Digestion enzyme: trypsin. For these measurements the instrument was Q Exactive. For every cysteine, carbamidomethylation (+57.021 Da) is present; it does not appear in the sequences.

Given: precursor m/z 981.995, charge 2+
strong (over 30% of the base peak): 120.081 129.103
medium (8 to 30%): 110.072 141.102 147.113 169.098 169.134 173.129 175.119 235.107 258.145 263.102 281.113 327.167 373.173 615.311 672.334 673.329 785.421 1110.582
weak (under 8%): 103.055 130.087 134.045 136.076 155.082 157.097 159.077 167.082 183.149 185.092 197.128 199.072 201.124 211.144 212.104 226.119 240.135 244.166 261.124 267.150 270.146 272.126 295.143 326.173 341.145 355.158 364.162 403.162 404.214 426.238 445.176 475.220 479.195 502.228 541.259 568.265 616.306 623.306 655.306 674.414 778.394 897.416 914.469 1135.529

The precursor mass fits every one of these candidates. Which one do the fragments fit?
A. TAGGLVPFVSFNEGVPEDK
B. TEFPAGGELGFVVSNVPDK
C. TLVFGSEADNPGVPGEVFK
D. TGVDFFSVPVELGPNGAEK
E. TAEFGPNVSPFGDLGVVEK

D, that is, TGVDFFSVPVELGPNGAEK.

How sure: high
Interpreted peaks: immonium F (120.08), y1-H2O (129.10), y11 (1110.58), y7 (672.33), b4 (373.17), y6 (615.31), DF internal (263.10), VP-CO internal (169.13), FS internal (235.11), y1 (147.11), y8 (785.42), b3 (258.15), PVE internal (326.17), b2 (159.08), b3-H2O (240.14), y4 (404.21), VP internal (197.13), FF internal (295.14), GVD internal (272.13), GV internal (157.10), PN internal (212.10), GP internal (155.08), FF-CO internal (267.15), y9 (914.47), y1-NH3 (130.09), b4-H2O (355.16), b5-H2O (502.23), y7-NH3 (655.31)